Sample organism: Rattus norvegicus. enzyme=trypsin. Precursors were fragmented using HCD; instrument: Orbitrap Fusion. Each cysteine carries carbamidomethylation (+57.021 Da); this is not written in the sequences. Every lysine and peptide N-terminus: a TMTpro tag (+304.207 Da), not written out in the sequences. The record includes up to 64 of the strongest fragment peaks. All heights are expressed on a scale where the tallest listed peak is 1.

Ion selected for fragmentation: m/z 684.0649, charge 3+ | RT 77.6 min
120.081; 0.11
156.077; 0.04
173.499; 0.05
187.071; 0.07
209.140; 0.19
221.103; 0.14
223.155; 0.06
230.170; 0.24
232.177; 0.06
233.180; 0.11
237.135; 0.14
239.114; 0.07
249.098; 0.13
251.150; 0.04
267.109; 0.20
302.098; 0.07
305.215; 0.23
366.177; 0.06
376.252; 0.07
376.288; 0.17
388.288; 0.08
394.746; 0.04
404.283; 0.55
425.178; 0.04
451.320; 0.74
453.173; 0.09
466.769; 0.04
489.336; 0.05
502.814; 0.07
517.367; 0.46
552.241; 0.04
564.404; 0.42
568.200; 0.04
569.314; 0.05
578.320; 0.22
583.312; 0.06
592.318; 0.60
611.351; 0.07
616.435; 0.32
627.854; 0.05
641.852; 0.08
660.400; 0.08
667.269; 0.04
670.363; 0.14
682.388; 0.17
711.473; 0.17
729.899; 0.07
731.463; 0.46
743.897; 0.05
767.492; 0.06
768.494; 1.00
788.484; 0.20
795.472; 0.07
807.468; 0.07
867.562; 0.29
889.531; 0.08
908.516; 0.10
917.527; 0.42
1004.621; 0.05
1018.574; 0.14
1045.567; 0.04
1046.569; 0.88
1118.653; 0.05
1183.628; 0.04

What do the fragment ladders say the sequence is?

The neutral mass calculated from the precursor m/z 684.0649 and charge 3+ is 2049.173 Da.

The y ions, taken from the C-terminus, build up from water plus a proton (19.018):
y1 451.320: +432.302 = K(+304.21)
y2 564.404: +113.084 = L/I
y3 711.473: +147.069 = F
y4 768.494: +57.021 = G
y5 867.562: +99.068 = V
y6 1004.621: +137.059 = H
Beyond the last y ion, up to the whole peptide (MH+): 1045.56 = a gap, not read here

The b ions, taken from the N-terminus, build up from a proton (1.007):
b1 404.283: +403.276 = V with the terminal +304.21
b2 517.367: +113.084 = L/I
b3 616.435: +99.068 = V
b4 731.463: +115.028 = D
b5 788.484: +57.021 = G
b6 917.527: +129.043 = E
b7 1046.569: +129.042 = E
b8 1183.628: +137.059 = H

Sequence matched: VLVDGEEHVGFLK (theoretical mass 2049.176 Da). Caveat: nothing in these steps tells L from I.

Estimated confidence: almost certain
Peak identities: y1 +K = 451.320; y2 +L = 564.404; y3 +F = 711.473; y4 +G = 768.494; y5 +V = 867.562; y6 +H = 1004.621; y6^2 = 502.814; b1 +V = 404.283; b2 +L = 517.367; b3 +V = 616.435; b4 +D = 731.463; b5 +G = 788.484; b6 +E = 917.527; b7 +E = 1046.569; b8 +H = 1183.628; b8^2 = 592.318; b9^2 +V = 641.852; b10^2 +G = 670.363; b11^2 +F = 743.897; b8-H2O^2 = 583.312; a1 = 376.288; a6 = 889.531; a7 = 1018.574; internal-GE = 187.071; internal-HV-CO = 209.140; internal-HV = 237.135; internal-EH-CO = 239.114; internal-EH-H2O = 249.098; internal-EH = 267.109; internal-DGE = 302.098; internal-EHV = 366.177; internal-GEEH = 453.173; Imm-F = 120.081; intact tag = 305.215